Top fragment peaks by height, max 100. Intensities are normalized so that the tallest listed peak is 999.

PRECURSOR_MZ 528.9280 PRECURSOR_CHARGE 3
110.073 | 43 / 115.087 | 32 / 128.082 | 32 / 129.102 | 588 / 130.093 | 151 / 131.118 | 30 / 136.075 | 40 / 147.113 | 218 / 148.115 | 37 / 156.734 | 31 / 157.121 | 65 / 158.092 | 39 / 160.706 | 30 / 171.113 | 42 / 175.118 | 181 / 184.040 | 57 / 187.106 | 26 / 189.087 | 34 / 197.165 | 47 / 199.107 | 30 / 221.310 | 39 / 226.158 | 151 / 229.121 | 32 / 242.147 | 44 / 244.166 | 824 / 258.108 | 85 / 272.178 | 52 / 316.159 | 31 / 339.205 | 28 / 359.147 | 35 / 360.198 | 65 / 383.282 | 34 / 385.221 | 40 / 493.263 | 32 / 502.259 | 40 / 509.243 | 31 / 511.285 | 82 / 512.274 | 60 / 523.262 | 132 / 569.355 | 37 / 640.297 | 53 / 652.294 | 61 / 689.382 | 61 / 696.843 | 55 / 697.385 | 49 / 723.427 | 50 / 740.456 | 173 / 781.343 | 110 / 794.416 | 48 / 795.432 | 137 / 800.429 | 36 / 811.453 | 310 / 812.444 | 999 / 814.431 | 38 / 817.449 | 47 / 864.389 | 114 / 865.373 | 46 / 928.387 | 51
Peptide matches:
  KLDTAKM[Oxidation]EEYANR (90%)
Mods: oxidation on M7 | Theoretical neutral mass: 1583.7614 Da | Mass error: +0.5 ppm | Intensity explained: 14% | Bond coverage: 5 of 12 | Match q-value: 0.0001 | Neutral mass: 1583.762 Da
Fragment annotation: 175.118 y1, 523.262 y4, 781.343 y6, 511.285 b5-H2O, 360.198 y3, 512.274 b5-NH3, 640.297 b11-NH3++, 928.387 y7, 136.075 imm. Y, 158.092 y1-NH3, 339.205 b3-H2O

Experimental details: The study's record names Streptococcus pneumoniae TIGR4 and Streptococcus pneumoniae D39. Cell lysates of Streptococcus pneumoniae strains TIGR4, a TIGR4 prp deletion mutant and D39 were fractionated by size-exclusion chromatography to identify an unknown protease. Protein bands from SDS-PAGE of the collected fractions were excised and identified by LC-MS/MS. The sample: strain: TIGR4; genotype: wild type; material: cell lysate; extract: size-exclusion fractions 4-5, >10 kDa, SDS-PAGE band. For digestion, trypsin was used. Spectrometer: Q Exactive HF.